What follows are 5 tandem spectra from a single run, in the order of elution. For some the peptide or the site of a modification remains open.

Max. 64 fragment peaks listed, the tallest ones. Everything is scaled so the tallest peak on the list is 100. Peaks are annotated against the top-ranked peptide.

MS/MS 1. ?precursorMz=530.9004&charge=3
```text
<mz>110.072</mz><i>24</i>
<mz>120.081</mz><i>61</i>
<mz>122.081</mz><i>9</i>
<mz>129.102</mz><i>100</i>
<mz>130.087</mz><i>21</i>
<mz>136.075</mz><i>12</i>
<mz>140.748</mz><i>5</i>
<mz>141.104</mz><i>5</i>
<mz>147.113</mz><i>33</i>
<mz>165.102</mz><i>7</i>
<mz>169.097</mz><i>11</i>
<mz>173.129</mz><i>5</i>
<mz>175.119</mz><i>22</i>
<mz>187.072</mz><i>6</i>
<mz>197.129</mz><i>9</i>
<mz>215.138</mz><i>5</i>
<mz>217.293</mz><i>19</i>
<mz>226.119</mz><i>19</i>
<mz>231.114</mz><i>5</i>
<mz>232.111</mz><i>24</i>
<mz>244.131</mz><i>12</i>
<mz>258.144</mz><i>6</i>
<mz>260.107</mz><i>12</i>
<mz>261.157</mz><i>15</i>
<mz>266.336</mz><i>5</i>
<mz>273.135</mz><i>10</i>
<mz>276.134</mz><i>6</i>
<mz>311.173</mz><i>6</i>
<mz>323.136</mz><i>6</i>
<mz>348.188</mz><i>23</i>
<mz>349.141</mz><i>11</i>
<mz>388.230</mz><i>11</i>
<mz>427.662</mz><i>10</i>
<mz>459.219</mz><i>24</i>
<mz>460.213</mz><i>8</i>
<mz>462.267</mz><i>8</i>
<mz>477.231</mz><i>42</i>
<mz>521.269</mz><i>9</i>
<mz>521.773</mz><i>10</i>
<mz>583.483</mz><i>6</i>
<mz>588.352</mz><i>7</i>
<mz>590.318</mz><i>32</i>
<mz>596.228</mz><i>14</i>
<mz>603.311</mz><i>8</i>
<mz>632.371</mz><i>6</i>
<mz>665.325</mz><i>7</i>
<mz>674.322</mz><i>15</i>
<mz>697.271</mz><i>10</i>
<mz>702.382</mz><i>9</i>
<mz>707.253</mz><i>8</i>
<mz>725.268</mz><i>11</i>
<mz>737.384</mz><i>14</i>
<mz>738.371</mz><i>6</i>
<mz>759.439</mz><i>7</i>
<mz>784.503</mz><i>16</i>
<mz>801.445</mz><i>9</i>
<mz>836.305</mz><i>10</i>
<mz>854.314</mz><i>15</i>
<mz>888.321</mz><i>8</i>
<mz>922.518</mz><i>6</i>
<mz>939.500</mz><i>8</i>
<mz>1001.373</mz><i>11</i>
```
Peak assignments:
* 147.113 = y1+ +K
* 261.157 = y2+ +N
* 348.188 = y3+ +S
* 477.231 = y4+ +E
* 590.318 = y5+ +I
* 737.384 = y6+ +F
* 596.228 = b5+
* 725.268 = b6+ +E
* 854.314 = b7+ +E
* 427.662 = b7++
* 1001.373 = b8+ +F
* 129.102 = y1-H2O+
* 130.087 = y1-NH3+
* 244.131 = y2-NH3+
* 459.219 = y4-H2O+
* 707.253 = b6-H2O+
* 836.305 = b7-H2O+
* 697.271 = a6+
* 120.081 = immonium F
Potential peptides:
#1 VNKDDEEFIESNK and an aluminium ion in place of three protons (+23.958 Da), position not fixed by the fragments - 0.90

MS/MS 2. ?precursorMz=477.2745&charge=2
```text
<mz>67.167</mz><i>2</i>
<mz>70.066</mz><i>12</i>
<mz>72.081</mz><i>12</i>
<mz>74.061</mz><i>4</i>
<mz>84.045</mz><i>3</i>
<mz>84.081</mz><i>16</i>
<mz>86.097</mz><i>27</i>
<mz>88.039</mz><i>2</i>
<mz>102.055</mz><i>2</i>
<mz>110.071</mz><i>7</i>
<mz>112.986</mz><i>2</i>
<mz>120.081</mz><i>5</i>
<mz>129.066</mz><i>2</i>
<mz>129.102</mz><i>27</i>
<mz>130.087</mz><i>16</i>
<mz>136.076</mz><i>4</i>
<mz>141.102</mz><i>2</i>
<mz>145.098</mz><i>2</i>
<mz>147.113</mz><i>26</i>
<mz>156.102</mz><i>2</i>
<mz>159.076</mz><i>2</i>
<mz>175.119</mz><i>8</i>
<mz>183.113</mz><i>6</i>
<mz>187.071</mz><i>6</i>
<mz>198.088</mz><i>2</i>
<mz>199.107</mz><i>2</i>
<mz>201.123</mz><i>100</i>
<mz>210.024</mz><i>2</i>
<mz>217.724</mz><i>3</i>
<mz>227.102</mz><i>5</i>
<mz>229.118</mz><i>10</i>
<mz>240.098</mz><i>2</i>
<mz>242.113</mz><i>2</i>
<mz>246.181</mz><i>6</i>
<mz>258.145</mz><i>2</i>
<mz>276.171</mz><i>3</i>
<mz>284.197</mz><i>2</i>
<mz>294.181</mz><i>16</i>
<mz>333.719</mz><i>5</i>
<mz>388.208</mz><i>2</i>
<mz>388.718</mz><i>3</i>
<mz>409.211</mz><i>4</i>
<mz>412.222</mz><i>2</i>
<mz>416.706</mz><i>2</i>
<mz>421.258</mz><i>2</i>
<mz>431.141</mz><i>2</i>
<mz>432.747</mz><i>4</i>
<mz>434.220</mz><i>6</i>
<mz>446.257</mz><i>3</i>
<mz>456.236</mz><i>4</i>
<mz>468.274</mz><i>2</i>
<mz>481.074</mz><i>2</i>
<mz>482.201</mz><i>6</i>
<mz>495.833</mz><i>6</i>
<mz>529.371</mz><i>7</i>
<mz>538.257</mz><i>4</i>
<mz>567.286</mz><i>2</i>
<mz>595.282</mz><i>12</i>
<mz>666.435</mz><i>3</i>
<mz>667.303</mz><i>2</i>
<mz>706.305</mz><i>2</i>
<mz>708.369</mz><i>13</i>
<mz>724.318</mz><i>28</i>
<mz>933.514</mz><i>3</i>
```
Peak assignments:
* 147.113 = y1+ +K
* 246.181 = y2+ +V
* 529.371 = y5+ +GLL
* 666.435 = y6+ +H
* 333.719 = y6++
* 187.071 = b2+ +(+27.99)-TG
* 482.201 = b5+ +THG
* 595.282 = b6+ +L
* 708.369 = b7+ +L
* 129.102 = y1-H2O+
* 130.087 = y1-NH3+
* 102.055 = a1+
* 159.076 = a2+
* 567.286 = a6+
* 468.274 = p-H2O++
* 284.197 = int. GLL
* 421.258 = int. HGLL
* 72.081 = immonium V
* 74.061 = immonium T
* 84.081 = immonium K-NH3
* 86.097 = immonium L/I
* 110.071 = immonium H
Potential peptides:
#1 (+27.99)-TGTHGLLVK - 0.45
#2 TGT(+27.99)HGLLVK - 0.25
#3 T(+27.99)GTHGLLVK - 0.20
These differ only in where the modification sits.

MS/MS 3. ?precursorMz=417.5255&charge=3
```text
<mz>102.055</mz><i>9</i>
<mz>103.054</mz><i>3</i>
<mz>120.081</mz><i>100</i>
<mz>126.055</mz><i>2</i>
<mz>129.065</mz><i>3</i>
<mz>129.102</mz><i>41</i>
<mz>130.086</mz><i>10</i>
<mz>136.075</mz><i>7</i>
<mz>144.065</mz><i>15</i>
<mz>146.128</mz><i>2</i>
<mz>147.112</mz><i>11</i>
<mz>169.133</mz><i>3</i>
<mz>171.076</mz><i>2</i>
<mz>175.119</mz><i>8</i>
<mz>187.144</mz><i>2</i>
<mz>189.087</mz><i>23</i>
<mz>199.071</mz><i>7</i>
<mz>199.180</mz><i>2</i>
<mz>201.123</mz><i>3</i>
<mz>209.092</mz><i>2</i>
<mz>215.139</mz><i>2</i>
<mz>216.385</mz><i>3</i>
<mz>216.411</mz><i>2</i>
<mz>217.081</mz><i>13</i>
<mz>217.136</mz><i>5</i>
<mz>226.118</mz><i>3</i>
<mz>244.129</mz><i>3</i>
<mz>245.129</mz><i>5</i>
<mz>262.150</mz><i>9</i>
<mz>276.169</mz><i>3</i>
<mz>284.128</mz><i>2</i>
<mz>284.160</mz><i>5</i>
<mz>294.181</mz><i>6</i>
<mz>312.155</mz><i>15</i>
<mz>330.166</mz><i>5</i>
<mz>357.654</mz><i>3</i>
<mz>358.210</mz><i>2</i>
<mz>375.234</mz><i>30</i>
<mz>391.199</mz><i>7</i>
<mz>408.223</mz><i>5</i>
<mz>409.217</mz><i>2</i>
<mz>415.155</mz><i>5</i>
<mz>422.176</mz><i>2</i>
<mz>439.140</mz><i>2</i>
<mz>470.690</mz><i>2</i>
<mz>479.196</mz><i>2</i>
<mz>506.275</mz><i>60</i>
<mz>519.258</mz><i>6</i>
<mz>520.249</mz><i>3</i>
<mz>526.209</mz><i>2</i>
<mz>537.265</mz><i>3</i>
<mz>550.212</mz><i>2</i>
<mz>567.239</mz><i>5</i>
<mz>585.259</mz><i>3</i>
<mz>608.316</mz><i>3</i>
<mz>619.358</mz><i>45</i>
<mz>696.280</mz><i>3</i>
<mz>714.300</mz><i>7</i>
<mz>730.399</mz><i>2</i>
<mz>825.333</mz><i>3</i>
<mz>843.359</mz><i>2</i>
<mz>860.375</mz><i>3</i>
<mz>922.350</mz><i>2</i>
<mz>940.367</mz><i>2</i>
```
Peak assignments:
* 147.112 = y1+ +K
* 294.181 = y2+ +F
* 408.223 = y3+ +N
* 537.265 = y4+ +E
* 276.169 = b2+ +FK
* 415.155 = b3+ +D(+23.96)
* 585.259 = b5+ +LG
* 714.300 = b6+ +E
* 357.654 = b6++
* 422.176 = b7++ +E
* 479.196 = b8++ +N
* 129.102 = y1-H2O+
* 130.086 = y1-NH3+
* 391.199 = y3-NH3+
* 519.258 = y4-H2O+
* 284.128 = b5-H2O++
* 825.333 = b7-H2O+
* 940.367 = b8-NH3+
* 439.140 = int. D(+23.96)LGE
* 102.055 = immonium E
* 120.081 = immonium F
Potential peptides:
#1 FKDLGEENFK + an aluminium ion in place of three protons (+23.958 Da) (site open) - 0.90

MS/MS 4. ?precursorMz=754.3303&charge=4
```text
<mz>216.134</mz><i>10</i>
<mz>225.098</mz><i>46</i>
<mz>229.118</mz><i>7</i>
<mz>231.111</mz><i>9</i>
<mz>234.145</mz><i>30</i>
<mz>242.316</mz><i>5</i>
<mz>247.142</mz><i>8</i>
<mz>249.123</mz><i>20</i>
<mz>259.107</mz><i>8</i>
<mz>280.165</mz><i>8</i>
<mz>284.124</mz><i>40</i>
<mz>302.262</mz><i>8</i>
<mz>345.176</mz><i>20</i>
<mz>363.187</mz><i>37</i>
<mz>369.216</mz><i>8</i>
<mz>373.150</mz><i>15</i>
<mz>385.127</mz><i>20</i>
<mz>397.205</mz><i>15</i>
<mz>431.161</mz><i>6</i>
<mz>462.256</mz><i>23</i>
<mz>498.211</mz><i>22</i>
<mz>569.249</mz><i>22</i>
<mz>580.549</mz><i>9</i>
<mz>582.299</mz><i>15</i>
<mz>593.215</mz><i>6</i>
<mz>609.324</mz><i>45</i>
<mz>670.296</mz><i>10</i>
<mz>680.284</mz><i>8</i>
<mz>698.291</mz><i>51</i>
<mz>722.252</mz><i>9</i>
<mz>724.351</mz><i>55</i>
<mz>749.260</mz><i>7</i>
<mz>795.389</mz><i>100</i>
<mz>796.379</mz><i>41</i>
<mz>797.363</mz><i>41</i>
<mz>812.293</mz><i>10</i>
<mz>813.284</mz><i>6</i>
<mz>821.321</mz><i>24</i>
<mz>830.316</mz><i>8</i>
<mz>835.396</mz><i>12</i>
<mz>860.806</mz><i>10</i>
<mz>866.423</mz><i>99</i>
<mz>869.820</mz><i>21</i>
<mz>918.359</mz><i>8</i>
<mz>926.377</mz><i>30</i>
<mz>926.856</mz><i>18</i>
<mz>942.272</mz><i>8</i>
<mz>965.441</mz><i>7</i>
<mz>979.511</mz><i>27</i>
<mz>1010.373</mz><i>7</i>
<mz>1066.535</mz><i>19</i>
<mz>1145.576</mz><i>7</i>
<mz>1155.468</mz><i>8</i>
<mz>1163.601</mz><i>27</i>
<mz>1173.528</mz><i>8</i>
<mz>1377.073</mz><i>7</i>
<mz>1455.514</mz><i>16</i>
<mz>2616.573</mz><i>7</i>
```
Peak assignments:
* 234.145 = y2+ +SK
* 363.187 = y3+ +E
* 462.256 = y4+ +V
* 609.324 = y5+ +F
* 724.351 = y6+ +D
* 795.389 = y7+ +A
* 866.423 = y8+ +A
* 979.511 = y9+ +L
* 1066.535 = y10+ +S
* 1163.601 = y11+ +P
* 582.299 = y11++
* 225.098 = b2+ +SH
* 385.127 = b3+ +C(+57.02)
* 498.211 = b4+ +I
* 569.249 = b5+ +A
* 698.291 = b6+ +E
* 797.363 = b7+ +V
* 1155.468 = b10+ +END
* 1455.514 = b12+ +E(+23.96)M(+15.99)
* 812.293 = b14++ +PA
* 869.820 = b15++ +D
* 216.134 = y2-H2O+
* 345.176 = y3-H2O+
* 1145.576 = y11-H2O+
* 680.284 = b6-H2O+
* 860.806 = b15-H2O++
* 670.296 = a6+
* 229.118 = int. EV
* 247.142 = int. FV
* 284.124 = int. PAD
* 397.205 = int. PADL
* 431.161 = int. M(+15.99)PAD
Potential peptides:
#1 SHC(+57.02)IAEVENDEM(+15.99)PADLPSLAADFVESK, carrying an aluminium ion in place of three protons (+23.958 Da) at an undetermined site - 0.90

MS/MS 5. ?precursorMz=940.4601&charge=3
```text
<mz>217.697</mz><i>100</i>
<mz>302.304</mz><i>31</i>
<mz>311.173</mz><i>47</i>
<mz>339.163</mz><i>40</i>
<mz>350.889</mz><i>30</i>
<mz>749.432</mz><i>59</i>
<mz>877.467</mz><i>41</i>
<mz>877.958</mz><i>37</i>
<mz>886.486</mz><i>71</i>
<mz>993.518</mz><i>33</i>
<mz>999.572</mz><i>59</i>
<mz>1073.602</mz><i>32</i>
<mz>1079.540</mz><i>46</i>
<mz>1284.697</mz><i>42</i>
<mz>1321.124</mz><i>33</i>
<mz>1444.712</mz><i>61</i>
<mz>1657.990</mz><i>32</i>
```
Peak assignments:
* 749.432 = y7+
* 886.486 = y8+ +H
* 999.572 = y9+ +I
* 1284.697 = y12+ +N(+0.98)GL
* 1444.712 = y13+ +C(+57.02)
* 877.467 = y16++ +PLV
* 339.163 = b4-NH3+
Potential peptides:
#1 QAGVC(+57.02)FGDSGSPLVC(+57.02)N(+0.98)GLIHGIASFVR - 0.55

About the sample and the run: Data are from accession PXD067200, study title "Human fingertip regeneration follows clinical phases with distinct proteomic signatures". The analysed material came from Homo sapiens. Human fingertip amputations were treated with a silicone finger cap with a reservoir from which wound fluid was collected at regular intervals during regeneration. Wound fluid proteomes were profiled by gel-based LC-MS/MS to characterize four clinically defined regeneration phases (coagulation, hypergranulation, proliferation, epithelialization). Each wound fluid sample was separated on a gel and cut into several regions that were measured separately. Conditions of this sample: material: wound fluid; clinical group: fingertip amputation wound; treatment: silicone finger cap. The digestion used trypsin. The measurements were made on Q Exactive HF.